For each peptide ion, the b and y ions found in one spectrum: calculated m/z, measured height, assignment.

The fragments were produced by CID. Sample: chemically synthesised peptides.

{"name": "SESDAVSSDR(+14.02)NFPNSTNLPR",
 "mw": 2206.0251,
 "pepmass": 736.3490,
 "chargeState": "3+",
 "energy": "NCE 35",
 "peaks": [[809.900, 999, "y14++"], [995.982, 669, "y18++"], [898.474, 559, "y8+"], [655.286, 480, "b12++"], [859.434, 480, "y15++"], [766.384, 240, "y13++"], [449.741, 220, "y8++"], [894.953, 210, "y16++"], [589.246, 170, "b6+"], [952.466, 160, "y17++"], [801.421, 150, "y7+"], [1309.566, 130, "b12+"], [687.378, 120, "y6+"], [665.355, 100, "y11++"], [703.813, 90, "b13++"], [722.868, 90, "y12++"], [490.178, 80, "b5+"], [676.278, 70, "b7+"], [804.350, 70, "b15++"], [600.346, 60, "y5+"], [968.438, 60, "b18++"], [401.214, 50, "y7++"], [523.275, 50, "y9++"], [581.752, 50, "b11++"], [272.172, 40, "y2+"], [419.141, 40, "b4+"], [499.299, 40, "y4+"], [1162.497, 40, "b11+"], [580.296, 30, "y10++"], [760.834, 30, "b14++"], [763.310, 30, "b8+"], [854.874, 30, "b16++"], [217.082, 20, "b2+"], [304.114, 20, "b3+"], [385.256, 20, "y3+"], [524.731, 20, "b10++"], [878.337, 20, "b9+"], [911.896, 20, "b17++"], [1045.542, 20, "y9+"], [1159.585, 20, "y10+"], [1048.454, 10, "b10+"]]}

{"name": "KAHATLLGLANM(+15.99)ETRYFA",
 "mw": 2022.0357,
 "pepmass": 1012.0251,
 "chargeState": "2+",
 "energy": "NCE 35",
 "peaks": [[967.501, 999, "b17++"], [893.967, 300, "b16++"], [1288.599, 290, "y11+"], [976.594, 220, "b10+"], [905.557, 200, "b9+"], [735.451, 180, "b7+"], [912.459, 160, "y16++"], [812.435, 150, "b15++"], [1118.494, 150, "y9+"], [1401.683, 130, "y12+"], [657.336, 100, "y5+"], [947.978, 100, "y17++"], [1047.456, 90, "y8+"], [792.473, 70, "b8+"], [1231.578, 70, "y10+"], [622.367, 60, "b6+"], [1514.767, 60, "y13+"], [1615.815, 60, "y14+"], [1366.715, 50, "b13+"], [1686.852, 50, "y15+"], [786.378, 40, "y6+"], [933.413, 40, "y7+"], [408.235, 30, "b4+"], [509.283, 30, "b5+"], [556.288, 30, "y4+"], [843.930, 30, "y15++"], [1090.637, 30, "b11+"], [808.411, 20, "y14++"], [1237.672, 20, "b12+"], [1467.762, 20, "b14+"], [1623.864, 20, "b15+"], [734.385, 10, "b14++"], [757.887, 10, "y13++"], [1823.911, 10, "y16+"]]}

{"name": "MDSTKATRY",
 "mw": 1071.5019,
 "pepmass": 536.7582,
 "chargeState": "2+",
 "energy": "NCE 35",
 "peaks": [[413.725, 999, "y7++"], [510.267, 729, "y4+"], [638.362, 300, "y5+"], [471.238, 290, "y8++"], [446.221, 250, "b8++"], [439.230, 180, "y3+"], [826.442, 150, "y7+"], [739.410, 140, "y6+"], [247.075, 110, "b2+"], [319.685, 100, "y5++"], [941.469, 80, "y8+"], [370.208, 60, "y6++"], [334.107, 50, "b3+"], [634.286, 50, "b6+"], [338.182, 40, "y2+"], [435.154, 40, "b4+"], [563.249, 30, "b5+"], [317.647, 20, "b6++"], [735.334, 10, "b7+"]]}